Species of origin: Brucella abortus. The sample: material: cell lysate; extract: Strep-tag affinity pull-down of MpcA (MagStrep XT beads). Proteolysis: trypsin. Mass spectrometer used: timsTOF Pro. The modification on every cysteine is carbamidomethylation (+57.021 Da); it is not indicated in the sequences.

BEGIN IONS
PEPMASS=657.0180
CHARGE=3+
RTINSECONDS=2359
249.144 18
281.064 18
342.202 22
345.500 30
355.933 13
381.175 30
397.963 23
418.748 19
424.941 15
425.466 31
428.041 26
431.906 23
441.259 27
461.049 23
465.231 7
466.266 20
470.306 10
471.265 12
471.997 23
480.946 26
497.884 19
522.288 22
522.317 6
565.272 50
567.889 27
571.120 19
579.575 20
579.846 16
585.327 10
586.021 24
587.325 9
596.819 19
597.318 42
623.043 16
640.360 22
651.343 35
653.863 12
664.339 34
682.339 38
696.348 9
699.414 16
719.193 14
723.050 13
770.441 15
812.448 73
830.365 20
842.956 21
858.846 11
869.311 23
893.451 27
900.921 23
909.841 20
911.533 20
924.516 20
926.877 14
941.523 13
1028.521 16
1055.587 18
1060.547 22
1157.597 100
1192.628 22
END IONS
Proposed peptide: VEIKDINPPADIVTSMAR, very likely
Modifications: none
Elemental formula: C85H145N23O28S
Monoisotopic mass: 1968.0350 Da
Mass error: -1.4 ppm
Share of listed intensity explained: 31%
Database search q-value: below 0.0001
Order not fixed by the main ion series: V1-I3, I6-N7, P9-D11, T14-R18
Fragment assignments: 565.272 y5+; 664.339 y6+; 1060.547 y10+; 1157.597 y11+; 342.202 b3+; 470.306 b4+; 585.327 b5+; 812.448 b7+; 1192.628 b11+; 596.819 b11++; 651.343 precursor-NH3+++; 381.175 int. PPAD